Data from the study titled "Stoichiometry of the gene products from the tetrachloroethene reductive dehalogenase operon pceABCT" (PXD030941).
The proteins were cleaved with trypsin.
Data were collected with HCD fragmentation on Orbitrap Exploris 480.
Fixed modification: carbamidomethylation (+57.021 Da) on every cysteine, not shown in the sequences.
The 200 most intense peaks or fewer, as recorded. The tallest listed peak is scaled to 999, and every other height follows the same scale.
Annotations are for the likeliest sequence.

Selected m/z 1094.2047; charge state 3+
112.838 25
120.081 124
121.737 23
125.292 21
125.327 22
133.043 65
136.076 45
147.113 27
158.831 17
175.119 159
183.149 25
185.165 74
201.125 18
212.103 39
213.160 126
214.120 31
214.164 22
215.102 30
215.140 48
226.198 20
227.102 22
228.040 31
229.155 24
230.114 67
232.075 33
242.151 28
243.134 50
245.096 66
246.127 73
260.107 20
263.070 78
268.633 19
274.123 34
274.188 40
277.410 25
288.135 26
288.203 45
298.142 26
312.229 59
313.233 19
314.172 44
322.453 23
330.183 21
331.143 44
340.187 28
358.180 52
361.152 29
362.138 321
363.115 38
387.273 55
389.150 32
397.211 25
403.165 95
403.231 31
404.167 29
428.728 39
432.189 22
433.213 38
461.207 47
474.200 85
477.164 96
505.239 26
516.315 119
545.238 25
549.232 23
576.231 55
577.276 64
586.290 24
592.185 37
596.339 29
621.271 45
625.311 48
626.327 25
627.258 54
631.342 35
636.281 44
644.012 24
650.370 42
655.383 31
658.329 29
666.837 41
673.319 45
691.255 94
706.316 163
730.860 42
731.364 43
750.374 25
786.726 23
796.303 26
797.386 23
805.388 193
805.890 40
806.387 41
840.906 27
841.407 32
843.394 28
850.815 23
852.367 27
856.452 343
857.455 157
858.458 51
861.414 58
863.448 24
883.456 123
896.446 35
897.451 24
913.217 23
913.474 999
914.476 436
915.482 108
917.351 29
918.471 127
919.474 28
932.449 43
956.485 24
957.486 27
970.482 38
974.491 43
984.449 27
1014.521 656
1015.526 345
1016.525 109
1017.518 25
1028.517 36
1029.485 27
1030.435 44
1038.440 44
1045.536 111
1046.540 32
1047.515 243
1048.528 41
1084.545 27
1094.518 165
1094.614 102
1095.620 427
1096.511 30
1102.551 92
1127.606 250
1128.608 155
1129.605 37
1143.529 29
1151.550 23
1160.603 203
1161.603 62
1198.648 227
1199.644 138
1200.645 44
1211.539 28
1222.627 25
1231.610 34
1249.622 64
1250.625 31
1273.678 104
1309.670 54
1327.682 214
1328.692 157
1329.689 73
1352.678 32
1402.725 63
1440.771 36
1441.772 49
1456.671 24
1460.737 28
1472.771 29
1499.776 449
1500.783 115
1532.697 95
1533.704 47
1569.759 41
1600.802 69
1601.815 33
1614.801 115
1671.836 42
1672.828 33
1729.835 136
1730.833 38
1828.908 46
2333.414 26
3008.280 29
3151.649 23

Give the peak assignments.
175.12 [y1 +R]; 288.20 [y2 +L]; 387.27 [y3 +V]; 516.32 [y4 +E]; 631.34 [y5 +D]; 856.45 [y7 +PQ]; 428.73 [y7++]; 913.47 [y8 +G]; 1014.52 [y9 +T]; 1127.61 [y10 +L]; 1198.65 [y11 +A]; 1327.68 [y12 +E]; 1440.77 [y13 +I]; 1600.80 [y14 +C]; 1671.84 [y15 +A]; 213.16 [b2 +LV]; 312.23 [b3 +V]; 861.41 [b8]; 974.49 [b9 +L]; 1045.54 [b10 +A]; 1102.55 [b11 +G]; 1249.62 [b12 +F]; 896.45 [y8-NH3]; 1309.67 [y12-H2O]; 596.34 [b6-H2O]; 956.49 [b9-H2O]; 1028.52 [b10-NH3]; 1084.55 [b11-H2O]; 1231.61 [b12-H2O]; 185.17 [a2]; 212.10 [int TQ-H2O]; 214.12 [int VN]; 215.14 [int LT]; 230.11 [int TQ]; 232.08 [int AC]; 242.15 [int LAG]; 243.13 [int IE]; 246.13 [int CL-CO]; 260.11 [int QM]; 274.12 [int CL]; 314.17 [int IEA]; 331.14 [int QMA]; 361.15 [int SCL]; 363.12 [int MAC]; 403.17 [int CIE]; 432.19 [int SCLA]; 474.20 [int ACIE]; 120.08 [imm(F)]; 133.04 [imm(C(cam))]; 214.16 [b2 M+1]; 313.23 [b3 M+1]; 404.17 [int CIE M+1]; 857.46 [y7 M+1]; 858.46 [y7 M+2]; 897.45 [y8-NH3 M+1]; 914.48 [y8 M+1]; 915.48 [y8 M+2]; 957.49 [b9-H2O M+1]; 1015.53 [y9 M+1]; 1016.53 [y9 M+2]; 1046.54 [b10 M+1]; 1128.61 [y10 M+1]; 1129.61 [y10 M+2]; 1199.64 [y11 M+1]; 1200.65 [y11 M+2]; 1250.63 [b12 M+1]; 1328.69 [y12 M+1]; 1329.69 [y12 M+2]; 1441.77 [y13 M+1]; 1601.82 [y14 M+1]; 1672.83 [y15 M+1]

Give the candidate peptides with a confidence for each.
LVVNSTSCLAGFTQMACIEALTGPQDEVLR [confident]